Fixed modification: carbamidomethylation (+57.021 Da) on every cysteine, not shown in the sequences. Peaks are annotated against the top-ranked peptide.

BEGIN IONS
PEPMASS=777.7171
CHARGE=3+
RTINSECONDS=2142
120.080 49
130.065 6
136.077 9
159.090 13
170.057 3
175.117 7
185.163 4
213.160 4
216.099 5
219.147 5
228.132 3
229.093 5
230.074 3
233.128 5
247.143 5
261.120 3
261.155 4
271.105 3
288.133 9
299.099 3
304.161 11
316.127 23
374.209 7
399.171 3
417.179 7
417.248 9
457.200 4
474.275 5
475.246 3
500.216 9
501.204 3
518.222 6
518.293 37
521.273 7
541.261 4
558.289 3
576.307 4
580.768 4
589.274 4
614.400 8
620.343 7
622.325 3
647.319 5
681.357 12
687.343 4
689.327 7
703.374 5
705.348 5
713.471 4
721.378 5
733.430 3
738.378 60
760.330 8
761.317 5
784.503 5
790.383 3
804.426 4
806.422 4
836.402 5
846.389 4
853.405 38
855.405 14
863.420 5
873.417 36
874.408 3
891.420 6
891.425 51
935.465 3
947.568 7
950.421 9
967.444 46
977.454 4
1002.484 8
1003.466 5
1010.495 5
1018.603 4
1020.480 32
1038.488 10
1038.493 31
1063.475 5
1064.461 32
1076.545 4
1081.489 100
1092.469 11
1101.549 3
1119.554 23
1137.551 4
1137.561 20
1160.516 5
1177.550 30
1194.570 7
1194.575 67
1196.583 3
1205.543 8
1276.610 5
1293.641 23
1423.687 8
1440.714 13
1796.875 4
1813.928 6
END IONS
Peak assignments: 1081.489 [y9], 1194.575 [y10], 738.378 [y6], 891.425 [b7], 120.080 [F immonium], 967.444 [y8], 853.405 [y7], 518.293 [y4], 873.417 [b7-H2O], 1064.461 [y9-NH3], 1020.480 [b8-H2O], 1038.493 [b8], 1177.550 [y10-NH3], 316.127 [b2], 1293.641 [y11], 1119.554 [b9-H2O], 1137.561 [b9], 159.090 [W immonium], 1440.714 [y12], 681.357 [y5], 304.161 [y2], 136.077 [Y immonium], 500.216 [b4-H2O], 417.248 [y3], 950.421 [y8-NH3], 288.133 [a2], 760.330 [b6-H2O], 1423.687 [y12-NH3], 374.209 [internal-PYL], 620.343 [internal-PYLFV], 175.117 [y1], 521.273 [internal-PYLF], 417.179 [b3], 518.222 [b4], 1813.928 [y15], 1063.475 [y9-H2O], 219.147 [internal-FV-CO], 1276.610 [y11-NH3], 474.275 [internal-FVLN], 647.319 [y11 2+], 1010.495 [a8], 229.093 [internal-NN], 247.143 [internal-FV], 185.163 [internal-VL-CO], 213.160 [internal-VL], 589.274 [y10-NH3 2+], 1796.875 [y15-NH3], 228.132 [internal-LN], 733.430 [internal-PYLFVL]
First choice: WETTPYLFVLNNDGYTIER
Est. probability: 99%
Chemical formula: C108H155N25O33; Calculated mass: 2330.1219 Da; Explained intensity: 78%; Bonds covered: 15 of 18; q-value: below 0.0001; Observed mass: 2330.129 Da
Probable second peptide in the scan: YGINHGLTNWSAAYAVGLLVGR/3 at m/z 778.08, with 614.400 [y6], 713.471 [y7], 784.503 [y8], 947.568 [y9], 1018.603 [y10]

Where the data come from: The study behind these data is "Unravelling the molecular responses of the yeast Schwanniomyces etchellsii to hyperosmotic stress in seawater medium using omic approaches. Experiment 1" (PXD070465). Sample conditions: organism: Schwanniomyces etchellsii; strain: CECT 11406; material: yeast cells. Protease: trypsin. The mass spectrometer was TripleTOF 6600+.